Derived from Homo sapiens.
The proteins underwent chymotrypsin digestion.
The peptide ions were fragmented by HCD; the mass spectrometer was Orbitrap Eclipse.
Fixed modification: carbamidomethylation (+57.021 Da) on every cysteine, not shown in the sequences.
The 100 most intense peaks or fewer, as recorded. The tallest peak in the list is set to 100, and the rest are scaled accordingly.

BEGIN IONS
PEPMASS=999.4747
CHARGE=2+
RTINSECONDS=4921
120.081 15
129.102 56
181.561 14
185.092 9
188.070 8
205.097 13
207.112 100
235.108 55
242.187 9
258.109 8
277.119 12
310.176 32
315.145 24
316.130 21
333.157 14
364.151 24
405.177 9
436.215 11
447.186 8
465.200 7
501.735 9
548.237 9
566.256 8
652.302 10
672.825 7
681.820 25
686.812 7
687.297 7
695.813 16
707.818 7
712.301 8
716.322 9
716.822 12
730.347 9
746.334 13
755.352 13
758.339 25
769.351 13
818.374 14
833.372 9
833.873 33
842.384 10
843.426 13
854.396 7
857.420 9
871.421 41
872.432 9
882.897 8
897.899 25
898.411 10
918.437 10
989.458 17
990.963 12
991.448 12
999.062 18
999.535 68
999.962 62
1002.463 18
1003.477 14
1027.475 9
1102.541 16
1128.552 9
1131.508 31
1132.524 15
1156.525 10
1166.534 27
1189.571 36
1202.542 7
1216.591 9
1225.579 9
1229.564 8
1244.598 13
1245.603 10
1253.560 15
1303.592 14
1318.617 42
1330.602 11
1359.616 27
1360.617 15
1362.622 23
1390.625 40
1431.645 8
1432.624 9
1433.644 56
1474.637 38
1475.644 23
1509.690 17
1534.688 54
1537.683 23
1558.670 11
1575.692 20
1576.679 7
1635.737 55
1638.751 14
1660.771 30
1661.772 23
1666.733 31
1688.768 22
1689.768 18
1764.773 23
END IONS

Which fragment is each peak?
- 871.421: b8
- 1474.637: b13
- 310.176: y2
- 1131.508: b10
- 1660.771: a15
- 1359.616: b12
- 758.339: b7
- 1475.644: b13 M+1
- 1661.772: a15 M+1
- 1688.768: b15
- 1575.692: b14
- 1002.463: b9
- 1689.768: b15 M+1
- 1360.617: b12 M+1
- 1244.598: b11
- 843.426: a8
- 990.963: prec-NH3++
- 436.215: b8++
- 1558.670: b14-NH3
- 1245.603: b11 M+1
- 1216.591: a11
- 730.347: a7
- 501.735: b9++
- 872.432: b8 M+1
- 566.256: b10++
- 854.396: b8-NH3
- 687.297: b6

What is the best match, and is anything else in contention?
RCGNQAAIMELDDTLKY (confidence 99%)

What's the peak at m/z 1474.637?
You are looking at b13 at m/z 1474.637, which corresponds to the first 13 residues (RCGNQAAIMELDD), charge 1+.

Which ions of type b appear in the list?
b6, b7, b8, b9, b10, b11, b12, b13, b14 and b15.

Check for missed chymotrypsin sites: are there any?
2 missed, following L11 and L15.

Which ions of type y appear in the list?
y2.